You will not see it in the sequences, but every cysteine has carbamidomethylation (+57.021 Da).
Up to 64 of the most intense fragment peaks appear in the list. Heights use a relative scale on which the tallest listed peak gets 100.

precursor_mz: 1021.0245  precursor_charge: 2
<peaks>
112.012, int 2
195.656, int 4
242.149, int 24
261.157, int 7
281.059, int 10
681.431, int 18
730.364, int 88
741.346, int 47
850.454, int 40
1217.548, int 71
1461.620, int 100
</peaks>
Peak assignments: [(242.149, "b2"), (261.157, "y2"), (730.364, "y7"), (1217.548, "y12")]
Top hit: LQVAELVAAACANPTAAENK, 60%
Measured neutral mass: 2040.034 Da

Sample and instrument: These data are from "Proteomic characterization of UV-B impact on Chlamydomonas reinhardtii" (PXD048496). Sample source (organism): Chlamydomonas reinhardtii. The study examines how UV-B exposure changes the proteome of the green alga Chlamydomonas reinhardtii, with attention to photoprotection and light-harvesting complex proteins. Cells were exposed to UV-B or kept under a UV-B-blocking filter, both under dim white light, for 16 h, in three biological replicates each. Experimental condition: material: cells, membrane-enriched pellet; treatment: UV-B; time: 16 h; medium: High Salt Medium. Proteins were cut into peptides with trypsin. Note that the instrument was Q Exactive HF.